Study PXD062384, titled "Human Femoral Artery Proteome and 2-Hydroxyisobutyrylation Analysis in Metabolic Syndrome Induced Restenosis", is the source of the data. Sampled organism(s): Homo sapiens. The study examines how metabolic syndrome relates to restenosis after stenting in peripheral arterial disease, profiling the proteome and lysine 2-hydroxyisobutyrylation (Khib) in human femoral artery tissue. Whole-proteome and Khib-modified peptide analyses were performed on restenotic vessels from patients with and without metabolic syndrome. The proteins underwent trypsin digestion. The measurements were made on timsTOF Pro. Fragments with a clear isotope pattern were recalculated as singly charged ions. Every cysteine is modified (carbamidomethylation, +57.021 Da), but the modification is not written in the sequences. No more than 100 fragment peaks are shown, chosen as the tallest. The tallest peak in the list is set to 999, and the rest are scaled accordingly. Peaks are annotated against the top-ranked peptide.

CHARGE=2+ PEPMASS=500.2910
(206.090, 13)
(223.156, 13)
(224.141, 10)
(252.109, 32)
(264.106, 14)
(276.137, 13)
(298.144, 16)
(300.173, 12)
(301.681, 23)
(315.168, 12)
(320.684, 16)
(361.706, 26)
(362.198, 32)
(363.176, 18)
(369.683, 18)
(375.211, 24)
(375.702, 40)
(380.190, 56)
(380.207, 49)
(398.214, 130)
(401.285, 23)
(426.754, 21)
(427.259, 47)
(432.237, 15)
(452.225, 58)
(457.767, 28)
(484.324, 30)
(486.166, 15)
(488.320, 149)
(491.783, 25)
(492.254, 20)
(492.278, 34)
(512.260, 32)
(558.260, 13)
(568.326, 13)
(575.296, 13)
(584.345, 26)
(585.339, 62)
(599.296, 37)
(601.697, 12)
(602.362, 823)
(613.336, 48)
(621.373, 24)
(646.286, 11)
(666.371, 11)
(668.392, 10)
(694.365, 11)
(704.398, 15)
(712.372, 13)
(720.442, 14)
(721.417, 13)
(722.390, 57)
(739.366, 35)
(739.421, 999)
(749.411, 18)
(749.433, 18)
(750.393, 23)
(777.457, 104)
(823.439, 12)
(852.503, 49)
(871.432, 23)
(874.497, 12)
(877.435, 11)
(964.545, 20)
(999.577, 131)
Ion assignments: [(252.109, "internal HN"), (301.681, "y5 2+"), (315.168, "internal NSI"), (361.706, "y6-NH3 2+"), (380.207, "b3-H2O"), (398.214, "b3"), (401.285, "y3"), (426.754, "y7 2+"), (452.225, "internal LHNS"), (488.320, "y4"), (491.783, "precursor-NH3 2+"), (512.260, "b4"), (584.345, "y5-H2O"), (585.339, "y5-NH3"), (599.296, "b5"), (602.362, "y5"), (694.365, "b6-H2O"), (712.372, "b6"), (721.417, "y6-H2O"), (722.390, "y6-NH3"), (739.421, "y6"), (852.503, "y7")]
Candidate peptides:
1) FLHNSILR: confident, 99%
Elemental formula: C46H74N14O11 | Monoisotopic mass: 998.5661 Da | Precursor error: +1.3 ppm | Intensity explained: 71% | Backbone bonds with an ion: 6 of 7 | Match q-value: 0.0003 | Protein: Glutathione hydrolase 5 proenzyme (GGT5, P36269) | Position in protein: 183-190 | Observed mass: 998.567 Da | Order not fixed by the main ion series: L7-R8